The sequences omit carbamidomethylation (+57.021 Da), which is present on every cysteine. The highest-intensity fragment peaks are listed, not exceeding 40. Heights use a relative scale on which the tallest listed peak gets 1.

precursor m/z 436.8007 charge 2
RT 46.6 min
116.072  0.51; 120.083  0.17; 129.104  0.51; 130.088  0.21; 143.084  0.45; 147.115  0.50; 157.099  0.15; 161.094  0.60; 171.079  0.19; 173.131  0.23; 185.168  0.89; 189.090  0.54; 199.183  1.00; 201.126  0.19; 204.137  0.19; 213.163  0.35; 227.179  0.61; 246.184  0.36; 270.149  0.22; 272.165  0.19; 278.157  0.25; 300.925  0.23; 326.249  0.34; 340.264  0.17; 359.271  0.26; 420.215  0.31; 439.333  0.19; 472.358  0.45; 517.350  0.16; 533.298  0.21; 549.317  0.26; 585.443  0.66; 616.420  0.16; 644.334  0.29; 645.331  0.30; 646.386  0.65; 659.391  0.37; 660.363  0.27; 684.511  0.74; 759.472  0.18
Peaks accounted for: {"129.104": "y1-H2O", "130.088": "y1-NH3", "147.115": "y1", "161.094": "a2", "171.079": "b2-H2O", "189.090": "b2", "246.184": "y2", "270.149": "b3-H2O", "326.249": "internal-VIL", "359.271": "y3", "439.333": "internal-VILI", "472.358": "y4", "585.443": "y5", "684.511": "y6"}
Sequence: STVILIVK [near certain]
Mods: none; Chemical formula: C41H77N9O11; Calculated monoisotopic mass: 871.5743 Da; Precursor mass error: +14.4 ppm; Explained intensity: 40%; Backbone bonds with an ion: 6 of 7; Species: Brochothrix thermosphacta; Precursor neutral mass: 871.587 Da; Residues whose order the peaks leave open: S1-T2
Looks chimeric with: LLLITDGK, charge 2, m/z 436.78; its peaks: y2 204.137, b2 227.179, b3 340.264, y4 420.215, y5 533.298, y6 646.386, y7 759.472

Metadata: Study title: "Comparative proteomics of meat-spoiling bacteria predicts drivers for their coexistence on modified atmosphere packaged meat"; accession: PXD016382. Conditions of this sample: material: bacterial cells; medium: meat simulation medium; time: exponential growth phase. Enzyme used for proteolysis: trypsin. Run on Q Exactive HF-X, fragmented with HCD.